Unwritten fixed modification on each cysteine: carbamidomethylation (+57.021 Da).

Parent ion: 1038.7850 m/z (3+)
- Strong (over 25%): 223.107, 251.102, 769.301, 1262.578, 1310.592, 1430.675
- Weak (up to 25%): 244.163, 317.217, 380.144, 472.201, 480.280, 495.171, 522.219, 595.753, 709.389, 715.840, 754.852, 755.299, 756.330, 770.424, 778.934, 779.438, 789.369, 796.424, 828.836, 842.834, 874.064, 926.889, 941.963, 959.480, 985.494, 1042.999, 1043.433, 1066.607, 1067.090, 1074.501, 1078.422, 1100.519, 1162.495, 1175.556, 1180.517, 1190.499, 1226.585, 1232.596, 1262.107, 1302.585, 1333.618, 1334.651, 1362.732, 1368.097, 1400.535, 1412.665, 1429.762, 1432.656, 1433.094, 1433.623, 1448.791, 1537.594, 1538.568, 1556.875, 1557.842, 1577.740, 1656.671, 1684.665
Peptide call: SYEDPYCDDRVHFPASTDYSTQYGLK
Reliability: 0.99
Modified residues: only the fixed ones | Calculated mass: 3113.3349 Da | Precursor mass error: -0.6 ppm | Intensity explained: 67% | Backbone bonds with an ion: 19 of 25 | From protein: Plakophilin-4 (Pkp4, Q68FH0) | Location: 1136-1161 | Protein's organism: Mus musculus | Neutral mass: 3113.333 Da | Order not fixed by the main ion series: S1-Y2, P5-Y6, R10-V11, T21-Q22, G24-K26
Explained peaks: 317.217: y3, 480.280: y4, 709.389: y6, 796.424: y7, 959.480: y8, 1074.501: y9, 1175.556: y10, 1262.578: y11, 1333.618: y12, 1430.675: y13, 715.840: y13(2+), 1577.740: y14, 789.369: y14(2+), 985.494: y17(2+), 1042.999: y18(2+), 1100.519: y19(2+), 1180.517: y20(2+), 1310.592: y22(2+), 1368.097: y23(2+), 251.102: b2, 380.144: b3, 495.171: b4, 1400.535: b11, 1537.594: b12, 769.301: b12(2+), 1684.665: b13, 842.834: b13(2+), 926.889: b15(2+), 1078.422: b18(2+), 1412.665: y13-H2O, 223.107: a2, 1656.671: a13, 472.201: internal PASTD

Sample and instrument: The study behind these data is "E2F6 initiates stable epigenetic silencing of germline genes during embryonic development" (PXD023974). Species: Mus musculus. Mass spectrometer: Q Exactive Plus.